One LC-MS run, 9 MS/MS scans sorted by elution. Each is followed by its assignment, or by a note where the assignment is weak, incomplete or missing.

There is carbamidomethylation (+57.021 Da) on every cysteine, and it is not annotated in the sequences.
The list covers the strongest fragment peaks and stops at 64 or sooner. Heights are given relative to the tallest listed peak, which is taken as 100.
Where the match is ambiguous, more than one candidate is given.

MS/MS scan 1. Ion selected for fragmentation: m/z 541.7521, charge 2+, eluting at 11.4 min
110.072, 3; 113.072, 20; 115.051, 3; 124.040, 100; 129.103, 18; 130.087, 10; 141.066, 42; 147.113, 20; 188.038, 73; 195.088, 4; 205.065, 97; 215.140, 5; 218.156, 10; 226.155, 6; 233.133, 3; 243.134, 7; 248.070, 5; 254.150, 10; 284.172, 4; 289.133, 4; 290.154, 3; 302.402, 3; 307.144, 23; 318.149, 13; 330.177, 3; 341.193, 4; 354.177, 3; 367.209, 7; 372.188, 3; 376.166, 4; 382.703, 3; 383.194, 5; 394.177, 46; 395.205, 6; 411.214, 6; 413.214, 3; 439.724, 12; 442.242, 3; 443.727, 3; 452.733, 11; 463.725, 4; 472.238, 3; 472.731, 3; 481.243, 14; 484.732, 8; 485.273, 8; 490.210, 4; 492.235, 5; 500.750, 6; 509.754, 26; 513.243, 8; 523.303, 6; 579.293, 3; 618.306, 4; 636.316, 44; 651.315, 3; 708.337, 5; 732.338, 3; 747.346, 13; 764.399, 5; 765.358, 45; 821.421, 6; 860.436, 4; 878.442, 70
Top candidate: GM[Oxidation]LEK[GG]SCK, probability 99%
Bond coverage: 7 of 7
Precursor neutral mass: 1081.490 Da
Residues the ladder does not order: none
Fragment matches:
147.113	y1
307.144	y2
394.177	y3
636.316	y4
765.358	y5
878.442	y6
439.724	y6²⁺
513.243	y7²⁺
205.065	b2
318.149	b3
129.103	y1-H2O
130.087	y1-NH3
289.133	y2-H2O
376.166	y3-H2O
618.306	y4-H2O
747.346	y5-H2O
860.436	y6-H2O
481.243	y7-CH4SO²⁺
141.066	b2-CH4SO
254.150	b3-CH4SO
383.194	b4-CH4SO
290.154	a3
509.754	prec-CH4SO²⁺
215.140	internal LE-CO
243.134	internal LE
248.070	internal SC
330.177	internal K[GG]S
354.177	internal EK[GG]-H2O
372.188	internal EK[GG]
485.273	internal LEK[GG]
490.210	internal K[GG]SC

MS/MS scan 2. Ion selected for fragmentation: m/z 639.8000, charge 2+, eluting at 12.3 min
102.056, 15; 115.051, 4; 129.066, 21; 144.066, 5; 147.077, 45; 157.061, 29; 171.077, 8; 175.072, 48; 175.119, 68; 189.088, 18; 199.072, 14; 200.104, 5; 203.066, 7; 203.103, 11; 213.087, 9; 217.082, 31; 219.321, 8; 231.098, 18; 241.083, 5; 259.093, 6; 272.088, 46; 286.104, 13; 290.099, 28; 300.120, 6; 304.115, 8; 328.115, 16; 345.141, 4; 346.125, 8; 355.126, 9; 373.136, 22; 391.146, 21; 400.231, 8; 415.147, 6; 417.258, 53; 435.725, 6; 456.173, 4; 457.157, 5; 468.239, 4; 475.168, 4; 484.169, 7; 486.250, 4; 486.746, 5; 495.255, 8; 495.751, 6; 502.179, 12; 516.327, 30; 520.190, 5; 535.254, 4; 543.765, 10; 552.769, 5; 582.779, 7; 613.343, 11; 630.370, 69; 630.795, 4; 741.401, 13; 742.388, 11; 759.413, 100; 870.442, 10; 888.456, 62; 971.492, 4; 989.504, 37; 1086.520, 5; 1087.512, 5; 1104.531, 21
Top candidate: SSDTEENVK[GG]R, probability 99%
Bond coverage: 8 of 9
Precursor neutral mass: 1277.585 Da
Residues the ladder does not order: none
Fragment matches:
175.119	y1
417.258	y2
516.327	y3
630.370	y4
759.413	y5
888.456	y6
989.504	y7
495.255	y7²⁺
1104.531	y8
552.769	y8²⁺
175.072	b2
290.099	b3
391.146	b4
520.190	b5
400.231	y2-NH3
613.343	y4-NH3
741.401	y5-H2O
742.388	y5-NH3
870.442	y6-H2O
435.725	y6-H2O²⁺
971.492	y7-H2O
486.250	y7-H2O²⁺
486.746	y7-NH3²⁺
1086.520	y8-H2O
1087.512	y8-NH3
543.765	y8-H2O²⁺
157.061	b2-H2O
272.088	b3-H2O
373.136	b4-H2O
502.179	b5-H2O
147.077	a2
630.795	prec-H2O²⁺
189.088	internal DT-CO
199.072	internal DT-H2O
203.066	internal SD
203.103	internal TE-CO
213.087	internal TE-H2O
217.082	internal DT
231.098	internal TE
241.083	internal EE-H2O
259.093	internal EE
286.104	internal SDT-H2O
304.115	internal SDT
328.115	internal DTE-H2O
346.125	internal DTE
475.168	internal DTEE
102.056	immonium E

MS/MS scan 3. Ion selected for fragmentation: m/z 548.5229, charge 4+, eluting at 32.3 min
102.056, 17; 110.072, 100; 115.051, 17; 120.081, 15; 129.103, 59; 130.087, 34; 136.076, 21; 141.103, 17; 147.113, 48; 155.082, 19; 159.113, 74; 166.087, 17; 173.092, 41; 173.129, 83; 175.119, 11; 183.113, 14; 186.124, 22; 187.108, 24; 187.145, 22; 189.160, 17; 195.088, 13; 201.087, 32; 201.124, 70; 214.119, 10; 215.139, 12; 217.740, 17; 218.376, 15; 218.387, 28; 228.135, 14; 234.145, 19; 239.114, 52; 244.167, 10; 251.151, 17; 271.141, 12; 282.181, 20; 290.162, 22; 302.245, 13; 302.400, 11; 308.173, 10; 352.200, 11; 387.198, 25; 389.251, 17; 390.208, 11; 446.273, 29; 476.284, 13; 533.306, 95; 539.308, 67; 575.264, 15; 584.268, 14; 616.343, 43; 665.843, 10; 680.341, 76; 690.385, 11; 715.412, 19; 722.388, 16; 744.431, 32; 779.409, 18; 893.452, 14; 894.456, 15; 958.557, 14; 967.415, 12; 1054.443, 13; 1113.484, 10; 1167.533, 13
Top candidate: ISVTNEHSESTLNVM[Oxidation]SGK[GG]K, probability 90%
Bond coverage: 8 of 18
Precursor neutral mass: 2190.062 Da
Residues the ladder does not order: I1-S2, V3-L12
Fragment matches:
147.113	y1
389.251	y2
446.273	y3
533.306	y4
680.341	y5
779.409	y6
390.208	y6²⁺
893.452	y7
201.124	b2
129.103	y1-H2O
130.087	y1-NH3
616.343	y5-CH4SO
715.412	y6-CH4SO
183.113	b2-H2O
282.181	b3-H2O
1167.533	b11-H2O
584.268	b11-H2O²⁺
173.129	a2
387.198	internal SGK[GG]
102.056	immonium E
110.072	immonium H
894.456	y7+i

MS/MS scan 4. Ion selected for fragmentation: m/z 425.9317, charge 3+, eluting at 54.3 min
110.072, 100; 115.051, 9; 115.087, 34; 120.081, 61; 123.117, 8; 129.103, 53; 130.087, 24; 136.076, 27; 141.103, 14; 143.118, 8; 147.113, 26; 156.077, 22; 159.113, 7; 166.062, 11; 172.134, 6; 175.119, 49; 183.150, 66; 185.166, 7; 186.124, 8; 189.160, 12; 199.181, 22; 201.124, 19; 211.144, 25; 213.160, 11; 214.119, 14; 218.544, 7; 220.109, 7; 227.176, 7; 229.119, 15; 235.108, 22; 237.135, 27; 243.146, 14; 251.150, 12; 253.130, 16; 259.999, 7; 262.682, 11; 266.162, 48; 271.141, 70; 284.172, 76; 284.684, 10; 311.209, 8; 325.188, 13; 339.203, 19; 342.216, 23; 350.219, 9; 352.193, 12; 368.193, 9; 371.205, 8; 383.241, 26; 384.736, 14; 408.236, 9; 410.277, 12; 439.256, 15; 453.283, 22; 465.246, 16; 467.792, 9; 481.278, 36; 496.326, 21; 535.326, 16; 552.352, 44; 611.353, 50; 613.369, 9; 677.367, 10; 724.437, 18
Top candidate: VK[GG]PIIDLVHK, probability 99%
Bond coverage: 7 of 9
Precursor neutral mass: 1274.773 Da
Residues the ladder does not order: V1-K2, P3-I4
Fragment matches:
147.113	y1
284.172	y2
383.241	y3
496.326	y4
611.353	y5
724.437	y6
467.792	y8²⁺
342.216	b2
552.352	b4
129.103	y1-H2O
130.087	y1-NH3
266.162	y2-H2O
325.188	b2-NH3
535.326	b4-NH3
350.219	internal LVH
439.256	internal PIID
453.283	internal K[GG]PI
465.246	internal DLVH
110.072	immonium H

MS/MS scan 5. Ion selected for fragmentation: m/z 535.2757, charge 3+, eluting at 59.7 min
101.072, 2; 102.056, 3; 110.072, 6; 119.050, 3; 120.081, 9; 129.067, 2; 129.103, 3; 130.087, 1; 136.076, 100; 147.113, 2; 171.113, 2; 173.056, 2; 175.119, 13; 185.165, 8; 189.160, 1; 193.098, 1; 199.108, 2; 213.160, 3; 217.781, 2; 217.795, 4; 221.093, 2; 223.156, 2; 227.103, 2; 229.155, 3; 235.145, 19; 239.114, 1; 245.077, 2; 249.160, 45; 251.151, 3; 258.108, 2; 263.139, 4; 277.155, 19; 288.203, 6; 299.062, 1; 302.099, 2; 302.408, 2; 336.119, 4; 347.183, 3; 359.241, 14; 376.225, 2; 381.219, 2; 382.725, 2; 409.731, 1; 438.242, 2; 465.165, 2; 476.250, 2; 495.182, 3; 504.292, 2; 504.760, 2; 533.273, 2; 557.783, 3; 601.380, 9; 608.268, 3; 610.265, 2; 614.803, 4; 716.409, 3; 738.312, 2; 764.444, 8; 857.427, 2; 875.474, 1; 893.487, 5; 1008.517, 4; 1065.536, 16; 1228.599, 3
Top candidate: YLVYGDEYK[GG]ALR, probability 99%
Bond coverage: 10 of 11
Precursor neutral mass: 1602.805 Da
Residues the ladder does not order: Y1-L2
Fragment matches:
175.119	y1
288.203	y2
359.241	y3
601.380	y4
764.444	y5
382.725	y5²⁺
893.487	y6
1008.517	y7
504.760	y7²⁺
1065.536	y8
533.273	y8²⁺
1228.599	y9
614.803	y9²⁺
277.155	b2
376.225	b3
875.474	y6-H2O
438.242	y6-H2O²⁺
249.160	a2
173.056	internal GD
185.165	internal LV-CO
193.098	internal YG-CO
213.160	internal LV
221.093	internal YG
235.145	internal VY-CO
245.077	internal DE
263.139	internal VY
302.099	internal GDE
336.119	internal YGD
465.165	internal YGDE
102.056	immonium E
136.076	immonium Y

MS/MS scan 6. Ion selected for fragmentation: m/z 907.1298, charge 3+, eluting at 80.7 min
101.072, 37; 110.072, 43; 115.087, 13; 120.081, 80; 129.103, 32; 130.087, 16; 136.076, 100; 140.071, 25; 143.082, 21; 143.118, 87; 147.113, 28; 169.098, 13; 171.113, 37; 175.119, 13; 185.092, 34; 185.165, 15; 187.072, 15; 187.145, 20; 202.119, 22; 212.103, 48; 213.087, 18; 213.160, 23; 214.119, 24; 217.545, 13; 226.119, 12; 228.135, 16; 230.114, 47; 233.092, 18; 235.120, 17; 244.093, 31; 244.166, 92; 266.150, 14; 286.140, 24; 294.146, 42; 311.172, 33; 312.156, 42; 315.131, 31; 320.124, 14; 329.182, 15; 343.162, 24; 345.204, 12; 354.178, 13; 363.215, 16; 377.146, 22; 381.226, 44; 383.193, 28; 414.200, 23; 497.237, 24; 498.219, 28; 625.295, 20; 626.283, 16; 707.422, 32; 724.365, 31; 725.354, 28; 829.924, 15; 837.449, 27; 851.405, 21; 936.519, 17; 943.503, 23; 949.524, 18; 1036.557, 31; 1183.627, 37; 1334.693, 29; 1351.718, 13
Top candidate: no peptide assigned
Precursor neutral mass: 2718.368 Da

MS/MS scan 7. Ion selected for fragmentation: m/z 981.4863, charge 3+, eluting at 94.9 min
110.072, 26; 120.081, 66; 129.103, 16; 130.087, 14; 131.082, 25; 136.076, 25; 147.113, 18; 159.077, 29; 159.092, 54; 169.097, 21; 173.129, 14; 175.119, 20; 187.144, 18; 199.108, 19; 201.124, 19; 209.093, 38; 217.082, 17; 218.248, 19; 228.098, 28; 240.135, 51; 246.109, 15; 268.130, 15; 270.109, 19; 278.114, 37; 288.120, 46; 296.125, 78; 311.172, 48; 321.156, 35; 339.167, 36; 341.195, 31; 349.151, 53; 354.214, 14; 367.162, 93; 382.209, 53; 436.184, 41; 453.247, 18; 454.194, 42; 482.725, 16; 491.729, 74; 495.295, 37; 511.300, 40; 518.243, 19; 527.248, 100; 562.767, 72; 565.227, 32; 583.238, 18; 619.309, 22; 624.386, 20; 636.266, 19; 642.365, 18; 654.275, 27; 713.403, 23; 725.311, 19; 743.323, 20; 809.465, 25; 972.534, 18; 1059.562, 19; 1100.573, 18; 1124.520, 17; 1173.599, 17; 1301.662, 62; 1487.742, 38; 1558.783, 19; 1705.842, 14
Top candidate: EPSASEAAPAAAALFAWGANSYGQLGLGHK, probability 90%
Bond coverage: 14 of 29
Precursor neutral mass: 2941.437 Da
Residues the ladder does not order: E1-A8, P9-A13, G18-A19, G23-Q24, G26-L27, G28-H29
Fragment matches:
147.113	y1
341.195	y3
511.300	y5
624.386	y6
809.465	y8
972.534	y9
1059.562	y10
1173.599	y11
1301.662	y13
1487.742	y14
1558.783	y15
1705.842	y16
1100.573	y22²⁺
743.323	b8
1124.520	b13
129.103	y1-H2O
130.087	y1-NH3
209.093	b2-H2O
296.125	b3-H2O
367.162	b4-H2O
454.194	b5-H2O
583.238	b6-H2O
654.275	b7-H2O
725.311	b8-H2O
199.108	a2
131.082	internal SA-CO
159.077	internal SA
169.097	internal AP
217.082	internal SE
228.098	internal SAS-H2O
240.135	internal AAP
246.109	internal SAS
270.109	internal ASE-H2O
288.120	internal ASE
311.172	internal AAPA
349.151	internal YGQ
382.209	internal PAAAA
436.184	internal ANSY
495.295	internal PAAAAL
110.072	immonium H
120.081	immonium F
136.076	immonium Y
159.092	immonium W

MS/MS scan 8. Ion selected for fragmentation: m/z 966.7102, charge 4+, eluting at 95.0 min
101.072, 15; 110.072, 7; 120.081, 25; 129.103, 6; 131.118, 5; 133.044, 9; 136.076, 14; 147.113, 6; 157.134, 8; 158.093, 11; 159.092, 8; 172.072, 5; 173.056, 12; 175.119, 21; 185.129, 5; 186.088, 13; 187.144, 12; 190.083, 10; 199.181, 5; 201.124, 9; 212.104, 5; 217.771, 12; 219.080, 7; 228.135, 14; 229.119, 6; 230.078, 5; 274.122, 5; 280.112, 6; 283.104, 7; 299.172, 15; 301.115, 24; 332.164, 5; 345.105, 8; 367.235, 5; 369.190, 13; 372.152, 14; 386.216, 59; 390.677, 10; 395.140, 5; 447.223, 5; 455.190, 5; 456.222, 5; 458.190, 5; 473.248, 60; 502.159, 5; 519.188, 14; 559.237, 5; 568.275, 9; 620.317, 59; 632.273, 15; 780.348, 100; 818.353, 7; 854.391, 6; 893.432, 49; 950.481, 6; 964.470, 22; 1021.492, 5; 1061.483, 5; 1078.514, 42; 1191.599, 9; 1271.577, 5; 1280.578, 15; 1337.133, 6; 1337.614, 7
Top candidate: DGQAM[Oxidation]LWDLNEGK[GG]HLYTLDGGDIINALCFSPNR, probability 99%
Bond coverage: 16 of 32
Precursor neutral mass: 3862.812 Da
Residues the ladder does not order: D1-G2, D8-D22, P31-N32
Fragment matches:
175.119	y1
386.216	y3
473.248	y4
620.317	y5
780.348	y6
390.677	y6²⁺
893.432	y7
447.223	y7²⁺
964.470	y8
1078.514	y9
1191.599	y10
173.056	b2
301.115	b3
372.152	b4
519.188	b5
632.273	b6
818.353	b7
1280.578	b22²⁺
158.093	y1-NH3
369.190	y3-NH3
456.222	y4-NH3
1061.483	y9-NH3
283.104	b3-H2O
455.190	b5-CH4SO
502.159	b5-NH3
568.275	b6-CH4SO
854.391	b14-H2O²⁺
1271.577	b22-H2O²⁺
157.134	internal AL-CO
185.129	internal AL
186.088	internal GQ
201.124	internal DL-CO
212.104	internal PN
219.080	internal AM[Oxidation]
228.135	internal LN
229.119	internal DL
230.078	internal DGG
274.122	internal LC
299.172	internal INA
332.164	internal AM[Oxidation]L
345.105	internal DGGD
395.140	internal CFS
101.072	immonium Q
110.072	immonium H
120.081	immonium F
133.044	immonium C(cam)
136.076	immonium Y
159.092	immonium W

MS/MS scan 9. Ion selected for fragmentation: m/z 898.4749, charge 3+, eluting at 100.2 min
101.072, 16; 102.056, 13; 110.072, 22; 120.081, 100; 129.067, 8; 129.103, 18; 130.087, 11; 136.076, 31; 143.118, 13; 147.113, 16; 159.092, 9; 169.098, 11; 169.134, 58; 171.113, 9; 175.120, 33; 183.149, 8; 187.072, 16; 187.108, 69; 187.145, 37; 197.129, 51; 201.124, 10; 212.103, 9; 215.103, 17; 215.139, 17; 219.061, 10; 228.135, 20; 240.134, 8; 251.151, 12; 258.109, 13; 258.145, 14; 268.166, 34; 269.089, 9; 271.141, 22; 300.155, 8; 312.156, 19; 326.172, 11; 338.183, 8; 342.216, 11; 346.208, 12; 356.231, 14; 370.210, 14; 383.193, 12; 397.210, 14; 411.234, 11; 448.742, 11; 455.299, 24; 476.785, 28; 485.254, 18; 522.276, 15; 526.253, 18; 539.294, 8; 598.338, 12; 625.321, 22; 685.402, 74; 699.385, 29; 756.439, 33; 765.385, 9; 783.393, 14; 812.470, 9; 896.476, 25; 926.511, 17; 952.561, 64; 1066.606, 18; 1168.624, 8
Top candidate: DVPVAEEVSALFAGELNPVAPK[GG]AQK, probability 90%
Bond coverage: 8 of 24
Precursor neutral mass: 2692.403 Da
Residues the ladder does not order: D1-V2, V4-L16, P18-V19, P21-K22, A23-Q24
Fragment matches:
147.113	y1
346.208	y3
685.402	y5
756.439	y6
952.561	y8
476.785	y8²⁺
1066.606	y9
215.103	b2
312.156	b3
129.103	y1-H2O
130.087	y1-NH3
258.145	y2-NH3
370.210	y6-NH3²⁺
187.108	a2
258.109	internal AGE
268.166	internal PVA
300.155	internal VAE
397.210	internal PVAE
411.234	internal APK[GG]
526.253	internal PVAEE
539.294	internal PK[GG]AQ
625.321	internal PVAEEV
101.072	immonium Q
102.056	immonium E
120.081	immonium F

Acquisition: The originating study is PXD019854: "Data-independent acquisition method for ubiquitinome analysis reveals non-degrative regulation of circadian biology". Source organism: Homo sapiens. Lysis in SDC buffer, reduction/alkylation, trypsin/LysC digestion; basic reversed-phase fractionation into 96 fractions concatenated into pools; K-ε-GG antibody diGly enrichment; nanoLC (50 cm C18) on Q Exactive HF-X, DDA Top12 HCD for library. Experimental condition: strain: U2OS; material: cells; treatment: MG132 (proteasome inhibitor); dose: 10 µM; time: 4 h; medium: DMEM with 10% fetal bovine serum; extract: diGly (K-ε-GG) antibody enrichment; fraction: pool P2. The peptides come from proteins digested with trypsin. The fragments were produced by HCD.